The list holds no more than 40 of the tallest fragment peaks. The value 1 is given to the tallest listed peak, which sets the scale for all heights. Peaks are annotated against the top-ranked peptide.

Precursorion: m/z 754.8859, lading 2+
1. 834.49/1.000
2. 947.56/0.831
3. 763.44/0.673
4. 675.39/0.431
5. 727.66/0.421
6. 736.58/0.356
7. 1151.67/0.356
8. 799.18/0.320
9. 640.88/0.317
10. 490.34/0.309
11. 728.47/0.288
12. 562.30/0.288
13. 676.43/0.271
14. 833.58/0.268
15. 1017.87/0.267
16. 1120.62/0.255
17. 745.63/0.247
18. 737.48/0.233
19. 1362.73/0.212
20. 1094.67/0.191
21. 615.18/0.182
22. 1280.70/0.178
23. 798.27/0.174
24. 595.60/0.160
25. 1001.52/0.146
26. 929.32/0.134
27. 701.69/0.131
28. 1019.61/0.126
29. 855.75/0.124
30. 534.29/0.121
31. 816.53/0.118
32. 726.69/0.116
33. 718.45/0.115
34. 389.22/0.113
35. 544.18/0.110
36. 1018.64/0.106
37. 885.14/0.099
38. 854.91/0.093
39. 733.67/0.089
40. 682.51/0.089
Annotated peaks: 389.22 is y_3, 490.34 is y_4, 676.43 is y_5, 763.44 is y_6, 834.49 is y_7, 947.56 is y_8, 1094.67 is y_9, 1151.67 is y_10, 1280.70 is y_11, 640.88 is y_11 2+, 562.30 is b_5, 675.39 is b_6, 833.58 is b_8, 1019.61 is b_9, 1120.62 is b_10, 1362.73 is b_12, 544.18 is b_5-H2O, 1001.52 is b_9-H2O, 534.29 is a_5, 718.45 is a_7
Peptide: DIEGFLASWTELK [firm]
Modified residues: none
Chemical formula: C70H105N15O22
Theoretical neutral mass: 1507.7559 Da
Precursor error: +0.9 ppm
Matched intensity: 63%
Backbone bonds with an ion: 10 of 12
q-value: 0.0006
Source protein: DUF3160 domain-containing protein (SAMN02745229_03167, A0A1M6BJ46)
Protein positions: 523-535
Observed mass: 1507.757 Da
Order not shown by the fragments: D1-I2, E11-L12

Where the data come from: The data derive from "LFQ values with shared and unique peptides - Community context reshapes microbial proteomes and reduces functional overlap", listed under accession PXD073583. Experimental condition: medium: YCFA medium. Enzyme used for proteolysis: trypsin. The technique used to fragment the peptides was CID. Expect fragment mass errors of up to 0.5 m/z.